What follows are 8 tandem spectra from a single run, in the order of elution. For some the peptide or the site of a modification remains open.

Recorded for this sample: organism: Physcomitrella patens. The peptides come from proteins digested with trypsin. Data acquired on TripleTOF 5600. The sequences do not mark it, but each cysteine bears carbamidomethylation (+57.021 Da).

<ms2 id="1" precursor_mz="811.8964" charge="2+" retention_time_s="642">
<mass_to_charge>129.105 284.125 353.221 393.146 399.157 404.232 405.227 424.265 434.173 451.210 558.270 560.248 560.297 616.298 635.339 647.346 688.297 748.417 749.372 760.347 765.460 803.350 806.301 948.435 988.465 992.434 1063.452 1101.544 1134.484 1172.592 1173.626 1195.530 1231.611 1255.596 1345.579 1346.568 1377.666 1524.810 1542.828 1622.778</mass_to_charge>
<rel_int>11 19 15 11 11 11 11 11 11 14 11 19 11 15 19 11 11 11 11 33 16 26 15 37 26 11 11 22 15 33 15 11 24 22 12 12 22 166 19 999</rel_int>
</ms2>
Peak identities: 760.347 [y7], 988.465 [y9 +LD], 1101.544 [y10 +I], 1172.592 [y11 +A], 451.210 [b3 +LRT(ph)], 635.339 [b5 +AI], 748.417 [b6 +L], 1377.666 [b12], 434.173 [b3-NH3], 424.265 [b4-H3PO4], 765.460 [b7-H3PO4], 616.298 [b11-NH3²⁺]
Candidate peptides:
- LRT(ph)AILDAEGQEAR (90%)

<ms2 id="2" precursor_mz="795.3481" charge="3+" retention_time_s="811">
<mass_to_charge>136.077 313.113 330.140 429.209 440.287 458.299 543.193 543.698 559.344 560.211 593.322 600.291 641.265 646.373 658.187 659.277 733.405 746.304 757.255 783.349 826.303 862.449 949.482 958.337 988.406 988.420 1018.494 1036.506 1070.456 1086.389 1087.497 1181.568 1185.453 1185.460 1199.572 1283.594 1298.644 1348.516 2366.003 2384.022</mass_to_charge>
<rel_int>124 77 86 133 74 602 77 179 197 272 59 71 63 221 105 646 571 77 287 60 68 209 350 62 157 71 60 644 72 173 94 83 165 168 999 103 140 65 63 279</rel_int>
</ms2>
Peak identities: 458.299 [y4], 559.344 [y5 +T], 646.373 [y6 +S], 733.405 [y7 +S], 862.449 [y8 +E], 949.482 [y9 +S], 1036.506 [y10 +S], 1199.572 [y11 +Y], 600.291 [y11²⁺], 1298.644 [y12 +V], 658.187 [b6], 757.255 [b7 +V], 958.337 [b9 +SN], 1086.389 [b10 +Q], 1185.460 [b11 +V], 1348.516 [b12 +Y], 440.287 [y4-H2O], 1018.494 [y10-H2O], 1181.568 [y11-H2O], 560.211 [b6-H3PO4], 659.277 [b7-H3PO4], 746.304 [b8-H3PO4], 988.420 [b10-H3PO4], 2384.022 [precursor], 330.140 [internal SNQ], 429.209 [internal VSNQ], 136.077 [immonium Y]
Candidate peptides:
- S(ph)QSM(ox)GAVSNQVYSSESSTPTLK (70%)
- SQS(ph)M(ox)GAVSNQVYSSESSTPTLK (25%)
These differ only in where the modification sits.

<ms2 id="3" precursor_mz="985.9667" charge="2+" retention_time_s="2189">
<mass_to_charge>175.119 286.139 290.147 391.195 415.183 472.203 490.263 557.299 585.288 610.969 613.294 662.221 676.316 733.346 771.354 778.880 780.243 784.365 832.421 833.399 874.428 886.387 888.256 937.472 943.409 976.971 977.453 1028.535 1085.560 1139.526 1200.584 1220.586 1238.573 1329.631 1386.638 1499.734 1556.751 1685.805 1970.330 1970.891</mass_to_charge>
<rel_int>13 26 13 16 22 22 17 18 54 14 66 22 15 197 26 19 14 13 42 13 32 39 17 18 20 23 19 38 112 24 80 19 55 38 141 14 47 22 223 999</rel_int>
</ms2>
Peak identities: 175.119 [y1 +R], 290.147 [y2 +D], 391.195 [y3 +T], 490.263 [y4 +V], 676.316 [y6 +GE], 733.346 [y7 +G], 832.421 [y8 +V], 1028.535 [y10 +PV], 1085.560 [y11 +G], 1200.584 [y12 +D], 1329.631 [y13 +E], 1386.638 [y14 +G], 1499.734 [y15 +L], 1556.751 [y16 +G], 778.880 [y16²⁺], 1685.805 [y17 +E], 286.139 [b3 +DAV], 415.183 [b4 +E], 472.203 [b5 +G], 585.288 [b6 +L], 771.354 [b8 +GE], 886.387 [b9 +D], 943.409 [b10 +G], 1139.526 [b12 +PV], 1238.573 [b13 +V], 1220.586 [b13-H2O], 976.971 [precursor-H2O²⁺], 977.453 [precursor-NH3²⁺]
Candidate peptides:
- DAVEGLGEDGPVVGGEVTDR (99%)

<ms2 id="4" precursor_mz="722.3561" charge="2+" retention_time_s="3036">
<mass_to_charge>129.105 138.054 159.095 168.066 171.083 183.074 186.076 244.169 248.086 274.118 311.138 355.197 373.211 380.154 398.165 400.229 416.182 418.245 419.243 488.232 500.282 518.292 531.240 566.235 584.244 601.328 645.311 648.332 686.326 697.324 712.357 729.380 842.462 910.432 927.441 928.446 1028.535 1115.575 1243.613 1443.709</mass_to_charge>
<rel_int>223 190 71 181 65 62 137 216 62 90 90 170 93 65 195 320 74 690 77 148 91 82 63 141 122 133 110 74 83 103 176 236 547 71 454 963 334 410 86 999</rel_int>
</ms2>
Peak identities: 244.169 [y2 +PK], 373.211 [y3 +E], 488.232 [y4 +D], 601.328 [y5 +L], 729.380 [y6 +Q], 842.462 [y7 +I], 1028.535 [y8 +W], 1115.575 [y9 +S], 1243.613 [y11 +GA], 416.182 [b5], 355.197 [y3-H2O], 712.357 [y6-NH3], 183.074 [b2-H2O], 311.138 [b4-H2O], 398.165 [b5-H2O], 584.244 [b6-H2O], 697.324 [b7-H2O], 1443.709 [precursor]
Candidate peptides:
- EAGASWIQLDEPK (99%)

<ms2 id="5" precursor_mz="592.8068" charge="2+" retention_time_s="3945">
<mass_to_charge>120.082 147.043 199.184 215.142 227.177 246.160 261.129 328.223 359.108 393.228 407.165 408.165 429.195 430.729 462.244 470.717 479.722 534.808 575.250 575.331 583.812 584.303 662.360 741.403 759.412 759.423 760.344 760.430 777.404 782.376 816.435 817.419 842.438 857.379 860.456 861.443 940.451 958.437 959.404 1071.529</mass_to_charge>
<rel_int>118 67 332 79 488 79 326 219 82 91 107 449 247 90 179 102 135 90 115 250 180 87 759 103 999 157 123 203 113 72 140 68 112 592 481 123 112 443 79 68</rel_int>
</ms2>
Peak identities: 246.160 [y2 +AR], 393.228 [y3 +F], 760.344 [y6 +SIS(ph)], 857.379 [y7 +P], 429.195 [y7²⁺], 958.437 [y8 +T], 479.722 [y8²⁺], 1071.529 [y9 +L], 227.177 [b2 +IL], 328.223 [b3 +T], 462.244 [y4-H3PO4], 575.331 [y5-H3PO4], 662.360 [y6-H3PO4], 759.412 [y7-H3PO4], 860.456 [y8-H3PO4], 430.729 [y8-H3PO4²⁺], 470.717 [y8-H2O²⁺], 199.184 [a2], 583.812 [precursor-H2O²⁺], 584.303 [precursor-NH3²⁺], 215.142 [internal LT], 120.082 [immonium F]
Candidate peptides:
- ILTPSIS(ph)FAR (99%)

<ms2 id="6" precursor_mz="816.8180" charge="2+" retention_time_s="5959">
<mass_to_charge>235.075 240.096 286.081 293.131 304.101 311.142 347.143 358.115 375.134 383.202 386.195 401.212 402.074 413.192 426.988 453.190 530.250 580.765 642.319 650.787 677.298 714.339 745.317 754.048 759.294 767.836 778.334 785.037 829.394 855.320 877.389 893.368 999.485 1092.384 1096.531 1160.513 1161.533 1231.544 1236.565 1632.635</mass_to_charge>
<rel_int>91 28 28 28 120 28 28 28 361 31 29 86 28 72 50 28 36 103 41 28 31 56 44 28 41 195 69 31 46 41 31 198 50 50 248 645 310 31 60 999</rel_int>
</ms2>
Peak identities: 401.212 [y3 +PER], 530.250 [y4 +E], 677.298 [y5 +M(ox)], 778.334 [y6 +T], 893.368 [y7 +D], 1160.513 [y10 +PGL], 580.765 [y10²⁺], 1231.544 [y11 +A], 235.075 [b2 +SM(ox)], 402.074 [b3 +S(ph)], 383.202 [y3-H2O], 714.339 [y6-CH4SO], 650.787 [y12-H3PO4²⁺], 304.101 [b3-H3PO4], 375.134 [b4-H3PO4], 767.836 [precursor-H3PO4²⁺]
Candidate peptides:
- SM(ox)S(ph)APGLDTM(ox)EPER (90%)
- S(ph)M(ox)SAPGLDTM(ox)EPER (5%)
These differ only in where the modification sits.

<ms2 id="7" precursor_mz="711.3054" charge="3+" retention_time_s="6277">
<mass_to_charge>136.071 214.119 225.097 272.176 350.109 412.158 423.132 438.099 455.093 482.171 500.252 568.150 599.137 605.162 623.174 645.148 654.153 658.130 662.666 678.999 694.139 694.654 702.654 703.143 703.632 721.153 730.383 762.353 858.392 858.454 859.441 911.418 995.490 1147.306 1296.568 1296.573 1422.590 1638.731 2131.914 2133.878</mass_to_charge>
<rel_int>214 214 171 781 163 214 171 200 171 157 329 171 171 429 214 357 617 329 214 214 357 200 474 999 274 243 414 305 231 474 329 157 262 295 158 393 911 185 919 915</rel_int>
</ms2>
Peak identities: 272.176 [y2 +PR], 730.383 [y6], 995.490 [y9 +HGA], 1296.573 [y12 +GED], 762.353 [y14²⁺ +NL], 214.119 [b2 +VN], 2131.914 [precursor]
Candidate peptides:
- VNS(ph)NNNLGEDHGASLEEPR (90%)

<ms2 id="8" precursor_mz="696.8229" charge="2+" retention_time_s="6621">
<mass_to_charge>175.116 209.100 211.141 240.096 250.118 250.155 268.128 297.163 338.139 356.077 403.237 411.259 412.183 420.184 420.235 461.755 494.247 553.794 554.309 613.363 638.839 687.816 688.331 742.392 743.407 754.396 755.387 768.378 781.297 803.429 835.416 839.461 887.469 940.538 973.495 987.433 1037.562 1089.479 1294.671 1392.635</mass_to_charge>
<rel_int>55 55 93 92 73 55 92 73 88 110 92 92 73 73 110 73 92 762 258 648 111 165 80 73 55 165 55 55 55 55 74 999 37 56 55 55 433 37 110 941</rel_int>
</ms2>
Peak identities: 175.116 [y1 +R], 403.237 [y3 +VE], 613.363 [y5 +PL], 839.461 [y7 +PE], 420.235 [y7²⁺], 1037.562 [y9 +PT], 1089.479 [b10], 461.755 [y8-H2O²⁺], 553.794 [y10-H3PO4²⁺], 687.816 [precursor-H2O²⁺], 1392.635 [precursor]
Candidate peptides:
- STS(ph)PTPEPLVER (90%)
- S(ph)TSPTPEPLVER (5%)
These differ only in where the modification sits.